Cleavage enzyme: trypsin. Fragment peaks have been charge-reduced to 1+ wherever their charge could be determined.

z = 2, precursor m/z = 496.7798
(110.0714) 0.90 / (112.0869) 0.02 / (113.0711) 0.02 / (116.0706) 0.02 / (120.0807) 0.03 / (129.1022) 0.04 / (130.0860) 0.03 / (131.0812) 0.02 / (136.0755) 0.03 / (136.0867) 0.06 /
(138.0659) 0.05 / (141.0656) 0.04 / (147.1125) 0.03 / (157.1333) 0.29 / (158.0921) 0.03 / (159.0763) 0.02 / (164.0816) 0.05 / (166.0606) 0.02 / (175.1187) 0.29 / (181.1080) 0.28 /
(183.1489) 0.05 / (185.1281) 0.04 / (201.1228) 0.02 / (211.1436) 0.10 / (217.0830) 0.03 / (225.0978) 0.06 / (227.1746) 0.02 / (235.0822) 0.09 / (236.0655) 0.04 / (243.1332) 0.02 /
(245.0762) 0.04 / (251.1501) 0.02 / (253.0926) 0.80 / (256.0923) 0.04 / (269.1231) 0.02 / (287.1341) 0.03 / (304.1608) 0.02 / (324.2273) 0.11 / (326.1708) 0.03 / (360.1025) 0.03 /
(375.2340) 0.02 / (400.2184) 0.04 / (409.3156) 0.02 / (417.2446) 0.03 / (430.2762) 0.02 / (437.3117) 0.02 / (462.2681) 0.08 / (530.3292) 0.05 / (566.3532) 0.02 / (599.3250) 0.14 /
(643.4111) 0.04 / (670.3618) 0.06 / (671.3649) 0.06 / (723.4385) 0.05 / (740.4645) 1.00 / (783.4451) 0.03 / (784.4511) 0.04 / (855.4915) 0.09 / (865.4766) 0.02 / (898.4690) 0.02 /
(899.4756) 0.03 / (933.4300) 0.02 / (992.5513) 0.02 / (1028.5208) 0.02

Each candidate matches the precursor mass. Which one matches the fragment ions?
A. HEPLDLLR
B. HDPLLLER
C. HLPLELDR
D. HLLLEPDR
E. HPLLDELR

HDPLLLER, option B. Looking at matched b and y ions, we get 2 for A, 8 for B, 3 for C, 3 for D and 3 for E.

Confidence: confident
Interpreted peaks: [(175.1187, "y1"), (304.1608, "y2"), (417.2446, "y3"), (530.3292, "y4"), (643.4111, "y5"), (740.4645, "y6"), (855.4915, "y7"), (253.0926, "b2"), (158.0921, "y1-NH3"), (287.1341, "y2-NH3"), (400.2184, "y3-NH3"), (723.4385, "y6-NH3"), (235.0822, "b2-H2O"), (225.0978, "a2"), (992.5513, "p"), (183.1489, "internal-PL-CO"), (211.1436, "internal-PL"), (227.1746, "internal-LL"), (243.1332, "internal-LE"), (324.2273, "internal-PLL"), (326.1708, "internal-DPL"), (437.3117, "internal-PLLL"), (566.3532, "internal-PLLLE"), (110.0714, "immonium H"), (112.0869, "immonium R-NH3")]